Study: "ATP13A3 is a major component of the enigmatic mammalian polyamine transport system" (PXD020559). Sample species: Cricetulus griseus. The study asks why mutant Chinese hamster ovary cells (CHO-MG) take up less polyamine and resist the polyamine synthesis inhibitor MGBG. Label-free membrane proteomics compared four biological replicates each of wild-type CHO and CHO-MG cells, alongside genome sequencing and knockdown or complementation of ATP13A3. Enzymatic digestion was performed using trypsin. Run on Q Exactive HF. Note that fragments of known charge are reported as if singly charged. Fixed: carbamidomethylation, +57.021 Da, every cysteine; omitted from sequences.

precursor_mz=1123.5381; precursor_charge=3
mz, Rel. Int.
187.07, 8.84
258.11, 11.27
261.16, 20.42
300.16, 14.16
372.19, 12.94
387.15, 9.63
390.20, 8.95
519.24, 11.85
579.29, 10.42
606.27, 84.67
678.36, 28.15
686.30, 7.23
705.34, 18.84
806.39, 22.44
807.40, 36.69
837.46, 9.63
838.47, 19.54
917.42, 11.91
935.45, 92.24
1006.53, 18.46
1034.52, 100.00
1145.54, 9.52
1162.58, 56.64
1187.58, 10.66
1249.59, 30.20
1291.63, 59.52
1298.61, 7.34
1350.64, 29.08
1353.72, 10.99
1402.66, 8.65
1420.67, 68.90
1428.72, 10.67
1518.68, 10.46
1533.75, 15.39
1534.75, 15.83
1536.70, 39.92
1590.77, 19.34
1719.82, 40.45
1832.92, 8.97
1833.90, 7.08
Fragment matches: {"b9": 1034.52, "b8": 935.45, "y5": 606.27, "b12": 1420.67, "b11": 1291.63, "b10": 1162.58, "b15": 1719.82, "y14": 1536.70, "b7": 807.40, "y11": 1249.59, "y12": 1350.64, "b6": 678.36, "y7": 806.39, "y2": 261.16, "b14": 1590.77, "y6": 705.34, "a9": 1006.53, "b13 iso1": 1534.75, "b13": 1533.75, "internal ELG": 300.16, "y3-H2O": 372.19, "y8-H2O": 917.42, "y4": 519.24, "internal EQ": 258.11, "y14-H2O": 1518.68, "b5": 579.29, "internal QEE": 387.15, "b16": 1832.92, "y3": 390.20, "internal GE": 187.07, "b12-H2O": 1402.66}
ID: RGTTYVEQVQEELGELGETSQVETVSEENK [99%]
Precursor error: +0.6 ppm | Backbone bonds with an ion: 20 of 29 | Neutral mass: 3367.592 Da